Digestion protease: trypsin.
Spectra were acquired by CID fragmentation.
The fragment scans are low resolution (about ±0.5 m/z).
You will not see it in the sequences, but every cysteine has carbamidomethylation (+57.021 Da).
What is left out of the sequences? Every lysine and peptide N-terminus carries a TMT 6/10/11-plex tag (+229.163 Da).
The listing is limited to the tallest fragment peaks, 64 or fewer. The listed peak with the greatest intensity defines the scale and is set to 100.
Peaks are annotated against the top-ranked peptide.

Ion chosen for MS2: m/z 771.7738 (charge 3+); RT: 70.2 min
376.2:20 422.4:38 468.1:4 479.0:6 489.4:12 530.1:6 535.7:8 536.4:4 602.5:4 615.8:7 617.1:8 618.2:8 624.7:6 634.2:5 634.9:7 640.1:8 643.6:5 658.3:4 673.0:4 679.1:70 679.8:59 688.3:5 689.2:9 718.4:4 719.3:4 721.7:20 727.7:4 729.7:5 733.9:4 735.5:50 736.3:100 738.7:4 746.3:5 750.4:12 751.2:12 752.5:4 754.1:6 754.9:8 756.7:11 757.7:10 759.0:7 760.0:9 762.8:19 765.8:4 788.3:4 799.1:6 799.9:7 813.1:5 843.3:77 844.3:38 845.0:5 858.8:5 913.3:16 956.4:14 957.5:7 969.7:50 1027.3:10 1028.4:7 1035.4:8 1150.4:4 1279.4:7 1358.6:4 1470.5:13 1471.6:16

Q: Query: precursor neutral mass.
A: 2312.300 Da, from (m/z − 1.00728) × 3.

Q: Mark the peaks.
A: 376.2: y1, 489.4: y2, 618.2: y3, 746.3: y4, 843.3: y5, 422.4: y5^2+, 956.4: y6, 1027.3: y7, 673.0: y10^2+, 530.1: b3, 617.1: b4, 813.1: b6, 535.7: b9^2+, 679.1: b12^2+, 1470.5: b13, 736.3: b13^2+, 913.3: b16^2+, 969.7: b17^2+, 765.8: prec-H2O^3+, 844.3: y5 iso1, 957.5: y6 iso1, 1028.4: y7 iso1

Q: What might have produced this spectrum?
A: NSVSPVGVTSEALPQELK (confidence 0.99)

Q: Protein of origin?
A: MKIAA0858 protein (Lmo7, Q6ZQ32), residues 1560 to 1577.

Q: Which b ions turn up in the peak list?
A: b3, b4, b6, b9, b12, b13, b16 and b17.

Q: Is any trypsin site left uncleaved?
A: No missed cleavages.

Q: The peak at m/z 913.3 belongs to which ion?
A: What appears at m/z 913.3 is b16^2+, namely the first 16 residues (NSVSPVGVTSEALPQE), charge 2+.